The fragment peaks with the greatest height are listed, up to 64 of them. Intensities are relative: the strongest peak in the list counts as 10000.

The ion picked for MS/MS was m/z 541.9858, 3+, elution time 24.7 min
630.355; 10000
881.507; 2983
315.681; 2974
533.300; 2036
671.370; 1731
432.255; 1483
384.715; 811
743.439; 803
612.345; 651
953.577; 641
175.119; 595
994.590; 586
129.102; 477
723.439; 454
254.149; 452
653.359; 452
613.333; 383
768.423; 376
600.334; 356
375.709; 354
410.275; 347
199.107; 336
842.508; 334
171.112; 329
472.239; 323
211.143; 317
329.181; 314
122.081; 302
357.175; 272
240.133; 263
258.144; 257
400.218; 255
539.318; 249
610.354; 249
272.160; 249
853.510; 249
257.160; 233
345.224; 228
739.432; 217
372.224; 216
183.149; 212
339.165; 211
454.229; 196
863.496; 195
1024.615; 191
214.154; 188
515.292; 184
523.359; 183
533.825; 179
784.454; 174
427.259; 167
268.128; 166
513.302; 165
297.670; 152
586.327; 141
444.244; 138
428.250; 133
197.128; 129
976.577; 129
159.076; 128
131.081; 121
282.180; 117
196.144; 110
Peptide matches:
* GTIAEKAPIIPTSAVR (almost certain, 99%)
Explained intensity: 88%; Bond coverage: 12 of 15; Order not fixed by the main ion series: G1-T2, A4-E5, A14-V15
Assignments: 131.081: a2 | 159.076: b2 | 171.112: internal AV | 175.119: y1 | 183.149: internal PI-CO | 199.107: internal PT | 211.143: internal PI | 240.133: internal EK-H2O | 254.149: b3-H2O | 257.160: y2-NH3 | 258.144: internal EK | 272.160: b3 | 282.180: internal API | 315.681: y6^2 | 329.181: internal AEK | 345.224: y3 | 357.175: internal PTSA | 372.224: y7^2 | 375.709: b8-H2O^2 | 384.715: b8^2 | 400.218: internal AEKA | 410.275: internal KAPI | 432.255: y4 | 444.244: a5 | 454.229: b5-H2O | 472.239: b5 | 515.292: y5-H2O | 533.300: y5 | 600.334: b6 | 612.345: y6-H2O | 613.333: y6-NH3 | 630.355: y6 | 653.359: b7-H2O | 671.370: b7 | 743.439: y7 | 768.423: b8 | 853.510: a9 | 863.496: b9-H2O | 881.507: b9 | 953.577: y9 | 976.577: b10-H2O | 994.590: b10 | 1024.615: y10

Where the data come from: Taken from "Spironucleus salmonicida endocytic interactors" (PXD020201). Sample source (organism): Spironucleus salmonicida. Sample details: extract: native anti-HA co-immunoprecipitation eluate. Protease: trypsin. The experiment used Orbitrap Fusion Lumos as its mass spectrometer.